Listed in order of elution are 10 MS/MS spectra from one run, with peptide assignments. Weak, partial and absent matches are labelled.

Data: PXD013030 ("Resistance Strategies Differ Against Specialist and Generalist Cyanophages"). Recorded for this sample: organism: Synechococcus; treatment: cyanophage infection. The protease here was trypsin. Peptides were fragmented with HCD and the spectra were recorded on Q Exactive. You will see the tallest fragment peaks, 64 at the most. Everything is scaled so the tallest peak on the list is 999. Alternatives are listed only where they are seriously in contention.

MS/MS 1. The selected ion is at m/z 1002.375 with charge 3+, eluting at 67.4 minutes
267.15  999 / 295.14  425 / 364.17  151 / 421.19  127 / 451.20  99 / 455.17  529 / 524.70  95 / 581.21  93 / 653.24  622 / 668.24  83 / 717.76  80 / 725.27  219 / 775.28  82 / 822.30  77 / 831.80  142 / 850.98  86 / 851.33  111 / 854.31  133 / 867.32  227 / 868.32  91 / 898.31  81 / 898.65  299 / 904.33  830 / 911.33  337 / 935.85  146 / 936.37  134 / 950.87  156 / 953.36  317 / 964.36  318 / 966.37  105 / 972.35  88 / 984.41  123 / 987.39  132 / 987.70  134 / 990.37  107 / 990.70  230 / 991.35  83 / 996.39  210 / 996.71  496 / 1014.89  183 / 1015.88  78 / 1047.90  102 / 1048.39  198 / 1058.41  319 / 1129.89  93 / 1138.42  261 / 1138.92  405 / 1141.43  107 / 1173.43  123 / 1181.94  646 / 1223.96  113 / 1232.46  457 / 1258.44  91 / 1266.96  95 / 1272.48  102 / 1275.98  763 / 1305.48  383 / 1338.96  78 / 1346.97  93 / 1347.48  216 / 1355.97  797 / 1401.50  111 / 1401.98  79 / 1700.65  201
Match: no confident match

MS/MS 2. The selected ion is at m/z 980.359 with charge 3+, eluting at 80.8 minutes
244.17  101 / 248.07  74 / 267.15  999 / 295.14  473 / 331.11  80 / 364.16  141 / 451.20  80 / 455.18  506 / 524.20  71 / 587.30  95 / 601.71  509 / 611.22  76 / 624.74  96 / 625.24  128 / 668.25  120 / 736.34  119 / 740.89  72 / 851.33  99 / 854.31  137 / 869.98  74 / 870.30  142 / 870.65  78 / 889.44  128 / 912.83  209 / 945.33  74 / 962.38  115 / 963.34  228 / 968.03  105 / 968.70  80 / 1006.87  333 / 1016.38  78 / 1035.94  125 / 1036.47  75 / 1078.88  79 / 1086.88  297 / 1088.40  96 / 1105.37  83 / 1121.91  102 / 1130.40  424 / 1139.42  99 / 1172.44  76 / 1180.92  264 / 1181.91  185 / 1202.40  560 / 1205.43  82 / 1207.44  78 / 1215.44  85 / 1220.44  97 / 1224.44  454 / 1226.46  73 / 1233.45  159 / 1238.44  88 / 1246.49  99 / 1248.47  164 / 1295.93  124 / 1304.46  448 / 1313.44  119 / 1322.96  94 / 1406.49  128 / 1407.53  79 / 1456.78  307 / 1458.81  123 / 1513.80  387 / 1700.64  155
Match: FFC[Carbamidomethyl]STSC[Carbamidomethyl]STGHANNEPC[Trioxidation]HGEGSC[Carbamidomethyl]GC[Carbamidomethyl]K
Est. probability: 0.35
Peak annotations:
267.15	a2
295.14	b2
364.16	y3
455.18	b3
524.20	y4
611.22	y5
625.24	b5-H2O
668.25	y6
854.31	y8
1016.38	y19-H2O++
1105.37	y20++
1322.96	y24++
1700.64	b15

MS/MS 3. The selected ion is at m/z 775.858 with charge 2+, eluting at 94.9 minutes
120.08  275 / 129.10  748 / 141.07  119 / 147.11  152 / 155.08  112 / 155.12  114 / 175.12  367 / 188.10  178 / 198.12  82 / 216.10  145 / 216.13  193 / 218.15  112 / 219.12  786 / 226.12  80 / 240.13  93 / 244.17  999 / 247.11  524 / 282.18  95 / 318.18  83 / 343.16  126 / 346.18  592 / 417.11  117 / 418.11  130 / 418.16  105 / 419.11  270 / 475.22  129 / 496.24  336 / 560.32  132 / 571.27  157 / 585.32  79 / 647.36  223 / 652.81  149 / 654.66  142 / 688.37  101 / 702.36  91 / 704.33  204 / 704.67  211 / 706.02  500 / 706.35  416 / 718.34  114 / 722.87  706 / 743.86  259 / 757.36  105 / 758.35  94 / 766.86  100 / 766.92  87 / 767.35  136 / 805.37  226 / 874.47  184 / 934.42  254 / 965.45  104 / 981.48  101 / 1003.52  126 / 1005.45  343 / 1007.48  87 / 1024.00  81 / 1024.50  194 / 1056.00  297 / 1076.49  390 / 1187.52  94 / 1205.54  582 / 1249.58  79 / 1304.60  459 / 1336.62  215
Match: M[Oxidation]VVEAAESFGW[Oxidation]HR
Est. probability: 0.65
Alternative assignments: M[Oxidation]VVEAAESFGWH[Oxidation]R, 0.10
Peak annotations for the leading candidate:
120.08	Imm-F
175.12	y1
219.12	a2
247.11	b2
282.18	b3-CH4SO
318.18	a3
346.18	b3
475.22	b4
496.24	y3-H2O
571.27	y4
652.81	y11++
718.34	y5
743.86	precursor-CH4SO++
767.35	precursor-NH3++
805.37	y6
934.42	y7
1005.45	y8
1076.49	y9
1187.52	y10-H2O
1205.54	y10
1304.60	y11

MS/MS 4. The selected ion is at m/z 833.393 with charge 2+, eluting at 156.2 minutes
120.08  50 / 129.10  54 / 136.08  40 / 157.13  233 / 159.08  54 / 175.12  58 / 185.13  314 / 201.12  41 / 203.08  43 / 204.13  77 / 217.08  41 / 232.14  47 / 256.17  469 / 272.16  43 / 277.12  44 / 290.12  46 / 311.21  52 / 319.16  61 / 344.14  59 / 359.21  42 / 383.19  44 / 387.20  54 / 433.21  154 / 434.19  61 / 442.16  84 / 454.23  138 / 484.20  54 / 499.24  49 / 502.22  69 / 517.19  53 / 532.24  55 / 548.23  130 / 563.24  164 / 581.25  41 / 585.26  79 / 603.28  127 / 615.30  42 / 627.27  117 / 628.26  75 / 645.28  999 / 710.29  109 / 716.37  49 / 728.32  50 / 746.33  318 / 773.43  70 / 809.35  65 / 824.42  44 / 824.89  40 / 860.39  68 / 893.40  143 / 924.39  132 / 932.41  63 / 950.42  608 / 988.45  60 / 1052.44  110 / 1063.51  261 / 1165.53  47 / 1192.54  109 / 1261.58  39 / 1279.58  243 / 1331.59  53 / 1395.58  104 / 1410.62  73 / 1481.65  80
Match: AIAMSELGFTPN[Deamidated]NDGK
Est. probability: 0.55
Alternative assignments: AIAMSELGFTPNN[Deamidated]DGK, 0.45
Peak annotations for the leading candidate:
120.08	Imm-F
129.10	y1-H2O
157.13	a2
185.13	b2
203.08	internal-AM
204.13	y2
217.08	internal-SE
256.17	b3
290.12	internal-AMS
319.16	y3
359.21	a4
387.20	b4
433.21	y4
442.16	internal-PN[Deamidated]ND
548.23	y5
603.28	b6
627.27	y6-H2O
628.26	y6-NH3
645.28	y6
728.32	y7-H2O
746.33	y7
893.40	y8
932.41	y9-H2O
950.42	y9
1063.51	y10
1192.54	y11
1261.58	y12-H2O
1279.58	y12
1410.62	y13
1481.65	y14

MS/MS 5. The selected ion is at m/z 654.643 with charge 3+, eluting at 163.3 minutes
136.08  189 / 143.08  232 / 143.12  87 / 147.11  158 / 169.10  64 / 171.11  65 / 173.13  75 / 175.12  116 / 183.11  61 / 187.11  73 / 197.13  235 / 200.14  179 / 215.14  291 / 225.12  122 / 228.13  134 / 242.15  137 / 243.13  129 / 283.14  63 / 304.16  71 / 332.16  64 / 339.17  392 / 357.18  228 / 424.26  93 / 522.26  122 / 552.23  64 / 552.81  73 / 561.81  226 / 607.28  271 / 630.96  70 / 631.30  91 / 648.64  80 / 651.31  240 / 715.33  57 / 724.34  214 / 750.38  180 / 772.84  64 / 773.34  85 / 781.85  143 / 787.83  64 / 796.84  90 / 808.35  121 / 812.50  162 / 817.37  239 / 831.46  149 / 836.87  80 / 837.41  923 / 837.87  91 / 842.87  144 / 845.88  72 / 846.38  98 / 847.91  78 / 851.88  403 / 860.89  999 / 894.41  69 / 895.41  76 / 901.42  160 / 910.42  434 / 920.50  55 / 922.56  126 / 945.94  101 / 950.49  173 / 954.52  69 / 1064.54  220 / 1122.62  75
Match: AAVSADSSGSFIGGGELASLK with a calcium ion in place of two protons (+37.947 Da) (unlocalised)
Est. probability: 0.40
Peak annotations:
143.08	b2
147.11	y1
228.13	internal-IGG
242.15	b3
357.18	internal-GGEL
607.28	y19+++
630.96	y20+++
631.30	y20+++ 13C
648.64	precursor-H2O+++
773.34	y16-NH3++
781.85	y16++
817.37	y17++
831.46	y9
851.88	y18-H2O++
860.89	y18++
901.42	y19-H2O++
910.42	y19++
945.94	y20++

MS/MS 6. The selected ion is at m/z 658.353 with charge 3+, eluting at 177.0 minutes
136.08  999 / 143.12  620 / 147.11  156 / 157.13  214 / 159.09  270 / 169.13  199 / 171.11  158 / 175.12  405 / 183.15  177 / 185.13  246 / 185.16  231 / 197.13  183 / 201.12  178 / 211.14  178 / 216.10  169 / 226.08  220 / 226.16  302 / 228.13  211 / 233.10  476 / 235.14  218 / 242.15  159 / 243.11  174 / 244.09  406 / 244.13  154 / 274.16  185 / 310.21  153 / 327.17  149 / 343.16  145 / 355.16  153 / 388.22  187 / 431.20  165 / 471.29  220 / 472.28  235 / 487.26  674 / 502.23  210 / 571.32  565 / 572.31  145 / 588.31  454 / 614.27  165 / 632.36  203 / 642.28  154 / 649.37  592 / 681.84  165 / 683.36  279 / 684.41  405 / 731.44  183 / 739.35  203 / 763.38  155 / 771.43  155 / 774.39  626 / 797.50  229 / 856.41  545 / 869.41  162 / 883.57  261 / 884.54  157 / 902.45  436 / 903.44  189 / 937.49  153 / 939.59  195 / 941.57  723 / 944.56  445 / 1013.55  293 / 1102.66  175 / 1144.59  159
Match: NQGGLGDINYPLVADLK[Carboxymethyl]K
Est. probability: 0.35
Peak annotations:
136.08	Imm-Y
147.11	y1
226.08	b2-NH3
243.11	b2
471.29	y8++
632.36	y5
642.28	b7
731.44	y6
869.41	b9
941.57	y8

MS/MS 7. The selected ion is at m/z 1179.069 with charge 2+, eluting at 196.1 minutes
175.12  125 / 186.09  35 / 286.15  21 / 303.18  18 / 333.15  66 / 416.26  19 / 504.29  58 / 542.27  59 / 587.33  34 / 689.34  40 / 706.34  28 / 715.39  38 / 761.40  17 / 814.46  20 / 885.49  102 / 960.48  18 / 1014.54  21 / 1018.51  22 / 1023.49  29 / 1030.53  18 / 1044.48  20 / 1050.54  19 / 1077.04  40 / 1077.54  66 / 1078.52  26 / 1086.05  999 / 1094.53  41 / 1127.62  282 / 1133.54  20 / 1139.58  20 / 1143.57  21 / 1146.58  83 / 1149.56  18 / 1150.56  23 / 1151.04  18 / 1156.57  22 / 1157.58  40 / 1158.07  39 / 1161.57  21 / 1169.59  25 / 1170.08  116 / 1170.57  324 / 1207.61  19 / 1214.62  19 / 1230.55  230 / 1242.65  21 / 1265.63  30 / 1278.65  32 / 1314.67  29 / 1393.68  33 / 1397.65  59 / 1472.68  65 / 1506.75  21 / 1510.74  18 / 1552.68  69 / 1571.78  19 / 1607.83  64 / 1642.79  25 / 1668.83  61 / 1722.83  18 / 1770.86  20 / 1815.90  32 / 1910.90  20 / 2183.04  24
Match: GQFISTSEIDALAAM[Oxidation]VSDSNKR isolated at M+1
Est. probability: 0.85
Peak annotations:
175.12	y1
186.09	b2
333.15	b3
504.29	y4
706.34	y6
1023.49	y9
1030.53	y10-CH4SO
1077.04	y20-H2O++
1077.54	y20-H2O++ 13C
1078.52	b10
1086.05	y20++
1094.53	y10
1146.58	precursor-CH4SO++
1207.61	y11
1278.65	y12
1393.68	y13
1506.75	y14
1722.83	y16
1910.90	y18

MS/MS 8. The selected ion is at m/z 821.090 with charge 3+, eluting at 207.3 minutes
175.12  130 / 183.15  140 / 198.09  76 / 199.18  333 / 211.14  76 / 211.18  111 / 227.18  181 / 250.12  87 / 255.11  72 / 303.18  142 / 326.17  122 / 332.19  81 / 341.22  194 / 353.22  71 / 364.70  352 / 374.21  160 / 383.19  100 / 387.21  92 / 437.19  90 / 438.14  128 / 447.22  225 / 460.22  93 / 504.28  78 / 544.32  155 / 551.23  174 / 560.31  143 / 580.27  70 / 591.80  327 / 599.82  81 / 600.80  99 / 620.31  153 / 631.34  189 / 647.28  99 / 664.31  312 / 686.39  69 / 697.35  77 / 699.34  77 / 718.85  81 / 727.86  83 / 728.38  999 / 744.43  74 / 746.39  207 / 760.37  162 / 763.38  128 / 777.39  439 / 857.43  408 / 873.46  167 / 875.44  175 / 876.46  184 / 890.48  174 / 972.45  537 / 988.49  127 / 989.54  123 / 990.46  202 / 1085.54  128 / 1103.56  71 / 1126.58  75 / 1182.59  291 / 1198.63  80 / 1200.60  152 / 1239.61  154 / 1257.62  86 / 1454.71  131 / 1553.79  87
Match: LINYC[Carbamidomethyl]LIVGGTGPLDEW[Oxidation]GIAGAR
Est. probability: 0.75
Peak annotations:
175.12	y1
183.15	internal-PL-CO
199.18	a2
211.14	internal-PL
227.18	b2
303.18	y3
326.17	internal-PLD
341.22	b3
374.21	y4
383.19	internal-GPLD
387.21	internal-C[Carbamidomethyl]LI
437.19	internal-YC[Carbamidomethyl]L
438.14	internal-NYC[Carbamidomethyl]
504.28	b4
544.32	y6
551.23	internal-INYC[Carbamidomethyl]
591.80	y11-H2O++
600.80	y11++
620.31	y12-H2O++
647.28	b5-NH3
664.31	b5
699.34	y14-H2O++
727.86	y15-H2O++
746.39	y7
760.37	b6-NH3
777.39	b6
857.43	y8-H2O
873.46	b7-NH3
875.44	y8
890.48	b7
972.45	y9-H2O
989.54	b8
990.46	y9
1085.54	y10-H2O
1182.59	y11-H2O
1200.60	y11
1239.61	y12-H2O
1257.62	y12
1454.71	y15-H2O
1553.79	y16-H2O

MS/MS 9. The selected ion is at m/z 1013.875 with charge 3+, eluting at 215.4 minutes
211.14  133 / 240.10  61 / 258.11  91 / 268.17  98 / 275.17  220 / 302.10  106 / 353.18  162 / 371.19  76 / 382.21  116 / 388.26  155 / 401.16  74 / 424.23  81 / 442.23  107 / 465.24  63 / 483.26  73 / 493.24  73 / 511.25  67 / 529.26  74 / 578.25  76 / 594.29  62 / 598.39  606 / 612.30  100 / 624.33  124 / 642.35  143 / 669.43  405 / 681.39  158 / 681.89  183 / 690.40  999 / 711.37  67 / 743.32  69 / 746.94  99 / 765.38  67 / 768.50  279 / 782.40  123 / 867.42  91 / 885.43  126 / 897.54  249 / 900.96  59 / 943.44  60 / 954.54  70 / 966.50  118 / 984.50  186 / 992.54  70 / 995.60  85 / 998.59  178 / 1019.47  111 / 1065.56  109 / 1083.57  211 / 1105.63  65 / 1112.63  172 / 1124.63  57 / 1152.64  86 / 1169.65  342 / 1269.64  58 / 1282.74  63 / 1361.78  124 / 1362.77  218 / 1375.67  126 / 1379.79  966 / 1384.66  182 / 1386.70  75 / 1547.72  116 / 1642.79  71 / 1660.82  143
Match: no confident match

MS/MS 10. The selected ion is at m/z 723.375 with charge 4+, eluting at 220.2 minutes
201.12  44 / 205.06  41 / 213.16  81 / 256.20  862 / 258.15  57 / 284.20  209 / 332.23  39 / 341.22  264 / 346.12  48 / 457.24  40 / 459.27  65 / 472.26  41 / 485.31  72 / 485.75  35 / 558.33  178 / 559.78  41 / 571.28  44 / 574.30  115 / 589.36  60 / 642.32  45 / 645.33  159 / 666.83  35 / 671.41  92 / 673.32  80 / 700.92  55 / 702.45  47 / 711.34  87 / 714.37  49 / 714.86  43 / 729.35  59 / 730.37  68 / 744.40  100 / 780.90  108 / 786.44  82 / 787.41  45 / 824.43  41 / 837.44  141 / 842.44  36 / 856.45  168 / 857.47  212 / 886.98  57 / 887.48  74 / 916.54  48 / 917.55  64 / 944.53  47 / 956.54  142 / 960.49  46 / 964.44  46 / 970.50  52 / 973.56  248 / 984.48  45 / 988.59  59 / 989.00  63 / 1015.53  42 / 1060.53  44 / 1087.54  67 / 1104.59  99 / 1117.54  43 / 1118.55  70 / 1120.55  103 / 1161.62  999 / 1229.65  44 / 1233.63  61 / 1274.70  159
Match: SGLQNAASIAGM[Oxidation]VLTTEC[Carbamidomethyl]IVADLPEK[Carboxymethyl]K
Est. probability: 0.30
Peak annotations:
258.15	b3
571.28	b6
642.32	b7
711.34	b8-H2O
729.35	b8
824.43	b9-H2O
842.44	b9
970.50	b11
1117.54	b12